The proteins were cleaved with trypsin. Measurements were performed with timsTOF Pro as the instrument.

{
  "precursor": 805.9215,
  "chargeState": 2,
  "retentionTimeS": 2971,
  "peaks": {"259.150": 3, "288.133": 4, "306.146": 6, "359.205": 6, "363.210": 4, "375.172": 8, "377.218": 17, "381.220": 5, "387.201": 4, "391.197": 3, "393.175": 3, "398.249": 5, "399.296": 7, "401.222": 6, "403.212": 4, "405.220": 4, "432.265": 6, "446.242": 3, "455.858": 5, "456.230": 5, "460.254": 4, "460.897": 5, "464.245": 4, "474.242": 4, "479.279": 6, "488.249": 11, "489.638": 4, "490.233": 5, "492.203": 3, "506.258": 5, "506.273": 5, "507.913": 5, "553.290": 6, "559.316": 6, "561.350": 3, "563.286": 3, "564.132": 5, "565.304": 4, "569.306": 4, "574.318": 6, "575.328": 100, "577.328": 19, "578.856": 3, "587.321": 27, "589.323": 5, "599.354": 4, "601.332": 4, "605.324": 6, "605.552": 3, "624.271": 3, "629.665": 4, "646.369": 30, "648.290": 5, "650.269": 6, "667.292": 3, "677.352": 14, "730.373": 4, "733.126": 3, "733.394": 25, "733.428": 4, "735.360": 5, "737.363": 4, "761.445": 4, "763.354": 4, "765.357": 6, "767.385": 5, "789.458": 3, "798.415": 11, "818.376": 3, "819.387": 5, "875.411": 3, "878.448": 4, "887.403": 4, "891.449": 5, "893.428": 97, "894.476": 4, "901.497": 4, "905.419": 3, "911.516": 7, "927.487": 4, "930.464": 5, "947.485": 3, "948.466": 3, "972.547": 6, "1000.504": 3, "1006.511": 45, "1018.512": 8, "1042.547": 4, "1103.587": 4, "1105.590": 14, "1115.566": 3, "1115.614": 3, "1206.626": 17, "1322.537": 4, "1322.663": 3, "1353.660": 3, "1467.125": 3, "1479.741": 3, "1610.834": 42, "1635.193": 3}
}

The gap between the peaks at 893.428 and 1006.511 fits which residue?
Taking the difference yields 113.083, in agreement with leucine or isoleucine (L/I), residue mass 113.084.

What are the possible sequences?
LSGFTVIC(+57.02)SAPPHPK
Assignment confidence: confident, 99%

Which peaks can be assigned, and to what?
288.133 is internal-GFT-H2O | 306.146 is internal-GFT | 363.210 is y3-H2O | 377.218 is a4 | 381.220 is y3 | 387.201 is b4-H2O | 393.175 is internal-SGFT | 405.220 is b4 | 488.249 is b5-H2O | 506.258 is b5 | 553.290 is y10++ | 575.328 is y5 | 577.328 is a6 | 587.321 is b6-H2O | 605.324 is b6 | 646.369 is y6 | 677.352 is y12++ | 733.394 is y7 | 875.411 is y8-H2O | 878.448 is b8 | 893.428 is y8 | 1006.511 is y9 | 1018.512 is b10-H2O | 1105.590 is y10 | 1115.566 is b11-H2O | 1206.626 is y11 | 1479.741 is y14-H2O | 1610.834 is parent

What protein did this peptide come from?
Scavenger receptor cysteine-rich type 1 protein M130 isoform X1 (LOC106570622, A0A1S3M5V7, Salmo salar), residues 513 to 527 (other genes whose proteins hold it: 1).